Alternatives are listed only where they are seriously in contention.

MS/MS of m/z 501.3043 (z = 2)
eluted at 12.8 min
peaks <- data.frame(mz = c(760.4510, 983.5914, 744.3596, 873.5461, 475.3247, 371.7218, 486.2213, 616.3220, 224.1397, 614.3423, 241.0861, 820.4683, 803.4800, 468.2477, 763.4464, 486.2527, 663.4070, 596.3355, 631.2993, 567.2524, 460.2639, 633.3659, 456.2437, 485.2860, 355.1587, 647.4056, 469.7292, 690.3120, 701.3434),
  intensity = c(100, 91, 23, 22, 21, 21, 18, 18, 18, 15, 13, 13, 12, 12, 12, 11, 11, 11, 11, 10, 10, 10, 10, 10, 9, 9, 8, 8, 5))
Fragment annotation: y7 at 760.4510, y8 at 873.5461, y4 at 475.3247, y7-H2O^2 at 371.7218, b2-H2O at 224.1397, int. PSTSI at 486.2527, y6 at 663.4070
Likeliest peptide: QIPSTSIKK
ID confidence: 0.99
PTMs: none | Calculated monoisotopic mass: 1000.5917 Da | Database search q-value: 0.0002 | Stretches of unproven order: S4-T5, S6-K9

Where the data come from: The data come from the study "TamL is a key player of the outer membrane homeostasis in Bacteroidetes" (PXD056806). Origin (species): Flavobacterium johnsoniae. Sample details: medium: CYE medium. Digestion: trypsin. Note that the instrument was timsTOF Pro.